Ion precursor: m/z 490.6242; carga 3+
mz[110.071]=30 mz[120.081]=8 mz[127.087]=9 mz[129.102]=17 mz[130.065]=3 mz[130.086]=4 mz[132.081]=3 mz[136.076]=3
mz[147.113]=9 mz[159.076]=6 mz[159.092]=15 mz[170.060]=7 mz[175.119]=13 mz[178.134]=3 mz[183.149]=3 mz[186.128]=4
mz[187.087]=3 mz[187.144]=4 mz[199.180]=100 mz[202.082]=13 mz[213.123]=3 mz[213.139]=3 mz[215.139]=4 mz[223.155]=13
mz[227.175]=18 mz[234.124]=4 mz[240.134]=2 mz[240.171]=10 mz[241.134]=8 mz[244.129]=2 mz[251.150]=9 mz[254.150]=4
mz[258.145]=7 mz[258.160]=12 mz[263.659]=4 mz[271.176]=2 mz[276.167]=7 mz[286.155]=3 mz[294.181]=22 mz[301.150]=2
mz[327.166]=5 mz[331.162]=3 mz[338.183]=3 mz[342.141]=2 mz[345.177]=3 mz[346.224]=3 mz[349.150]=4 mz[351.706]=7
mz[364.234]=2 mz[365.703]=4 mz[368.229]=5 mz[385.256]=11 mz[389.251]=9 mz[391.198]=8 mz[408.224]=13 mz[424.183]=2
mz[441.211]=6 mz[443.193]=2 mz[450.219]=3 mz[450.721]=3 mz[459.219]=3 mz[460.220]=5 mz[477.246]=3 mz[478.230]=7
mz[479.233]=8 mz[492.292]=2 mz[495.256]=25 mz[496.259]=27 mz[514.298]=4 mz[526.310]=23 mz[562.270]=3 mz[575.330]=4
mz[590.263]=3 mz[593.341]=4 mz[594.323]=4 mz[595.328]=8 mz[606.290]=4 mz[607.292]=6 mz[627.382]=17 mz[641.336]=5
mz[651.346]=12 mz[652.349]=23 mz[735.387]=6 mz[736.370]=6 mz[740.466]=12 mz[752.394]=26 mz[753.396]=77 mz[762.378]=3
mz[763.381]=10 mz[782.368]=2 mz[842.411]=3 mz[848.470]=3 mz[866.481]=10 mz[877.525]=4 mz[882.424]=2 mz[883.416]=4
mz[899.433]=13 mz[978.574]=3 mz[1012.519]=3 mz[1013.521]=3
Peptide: HILQTHIIEPIR
How sure: very high, 99%
Modified residues: none
Theoretical neutral mass: 1468.8514 Da
Bond coverage: 9 of 11
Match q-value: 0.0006
Observed mass: 1468.851 Da
Residues whose order the peaks leave open: H1-I2, P10-I11
What each peak is:
175.12 → y_1
385.26 → y_3
514.30 → y_4
627.38 → y_5
740.47 → y_6
877.53 → y_7
978.57 → y_8
251.15 → b_2
364.23 → b_3
492.29 → b_4
593.34 → b_5
365.70 → b_6++
271.18 → y_2-NH3
368.23 → y_3-NH3
346.22 → b_3-H2O
575.33 → b_5-H2O
223.16 → a_2
110.07 → H immonium

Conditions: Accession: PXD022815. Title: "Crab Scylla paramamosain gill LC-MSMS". Sampled organism(s): Scylla paramamosain. Peptides were generated by digestion with trypsin. Instrument = Orbitrap Fusion Lumos; fragmentation = HCD.